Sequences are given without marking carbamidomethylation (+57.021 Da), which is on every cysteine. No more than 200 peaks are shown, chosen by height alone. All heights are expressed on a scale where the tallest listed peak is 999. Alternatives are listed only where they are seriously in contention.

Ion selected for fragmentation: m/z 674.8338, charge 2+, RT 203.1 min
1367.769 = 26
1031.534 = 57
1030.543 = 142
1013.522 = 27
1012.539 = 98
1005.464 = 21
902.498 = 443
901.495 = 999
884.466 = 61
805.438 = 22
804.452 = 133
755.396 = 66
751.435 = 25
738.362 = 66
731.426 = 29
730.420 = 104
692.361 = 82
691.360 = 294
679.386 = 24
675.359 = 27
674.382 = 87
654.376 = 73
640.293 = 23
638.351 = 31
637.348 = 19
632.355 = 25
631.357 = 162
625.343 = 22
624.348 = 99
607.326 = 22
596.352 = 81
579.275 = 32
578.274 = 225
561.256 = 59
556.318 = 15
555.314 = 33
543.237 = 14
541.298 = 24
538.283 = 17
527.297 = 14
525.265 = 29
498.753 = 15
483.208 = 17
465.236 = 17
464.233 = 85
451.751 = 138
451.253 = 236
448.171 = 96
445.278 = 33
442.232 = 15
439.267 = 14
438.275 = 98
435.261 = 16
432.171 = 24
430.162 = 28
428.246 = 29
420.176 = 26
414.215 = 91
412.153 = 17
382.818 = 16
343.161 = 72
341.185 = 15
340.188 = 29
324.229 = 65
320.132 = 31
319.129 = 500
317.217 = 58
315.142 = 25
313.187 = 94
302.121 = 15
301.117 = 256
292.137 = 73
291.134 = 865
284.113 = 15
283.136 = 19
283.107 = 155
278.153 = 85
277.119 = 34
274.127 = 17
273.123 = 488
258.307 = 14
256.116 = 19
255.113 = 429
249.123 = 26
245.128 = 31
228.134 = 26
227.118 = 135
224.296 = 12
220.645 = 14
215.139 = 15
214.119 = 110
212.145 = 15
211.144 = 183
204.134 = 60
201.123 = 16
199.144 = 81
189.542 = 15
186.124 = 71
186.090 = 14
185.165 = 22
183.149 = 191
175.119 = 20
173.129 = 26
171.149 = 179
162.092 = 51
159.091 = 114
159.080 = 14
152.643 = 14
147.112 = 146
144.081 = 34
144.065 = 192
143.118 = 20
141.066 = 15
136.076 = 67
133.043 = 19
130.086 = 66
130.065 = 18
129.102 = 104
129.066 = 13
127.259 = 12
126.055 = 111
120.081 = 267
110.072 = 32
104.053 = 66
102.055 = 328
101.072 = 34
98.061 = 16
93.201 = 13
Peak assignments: y1 +K = 147.112, y2 +M = 278.153, y3 +W = 464.233, y4 +N = 578.274, y5 +L = 691.360, y6 +L = 804.452, y7 +P = 901.495, y7++ = 451.253, y8 +E = 1030.543, b2 +[Acetyl]-EF = 319.129, b3 +E = 448.171, y1-H2O = 129.102, y1-NH3 = 130.086, y4-NH3 = 561.256, y7-NH3 = 884.466, y8-H2O = 1012.539, y8-NH3 = 1013.522, b2-H2O = 301.117, b3-H2O = 430.162, b5-H2O = 640.293, a1 = 144.065, a2 = 291.134, a3 = 420.176, PL-CO internal = 183.149, PL internal = 211.144, LN internal = 228.134, FE-CO internal = 249.123, FE internal = 277.119, PLL internal = 324.229, EPL internal = 340.188, LNW internal = 414.215, NWM internal = 432.171, LLNW internal = 527.297, PLLNW internal = 624.348, PLLNWM internal = 755.396, immonium E = 102.055, immonium M = 104.053, immonium F = 120.081, immonium W = 159.091, PL internal 13C = 212.145, a2 13C = 292.137, b2-H2O 13C = 302.121, b2 13C = 320.132, y7++ 13C = 451.751, y3 13C = 465.236, y4 13C = 579.275, y5 13C = 692.361, y7 13C = 902.498
Hits: {"[Acetyl]-EFEPLLNWMK": "99%"}
PTMs: acetylation on the N-terminus
Molecular formula: C64H93N13O17S
Matched intensity: 64%
Bond coverage: 8 of 9
Protein: Endoplasmin (HSP90B1, P14625)
Precursor neutral mass: 1347.653 Da
Order not shown by the fragments: E1-F2

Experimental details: Source organism: Homo sapiens. Sample details: material: cultured cells; medium: RPMI 1640 with 10% fetal calf serum. The sample was digested using trypsin. The data were collected using HCD fragmentation.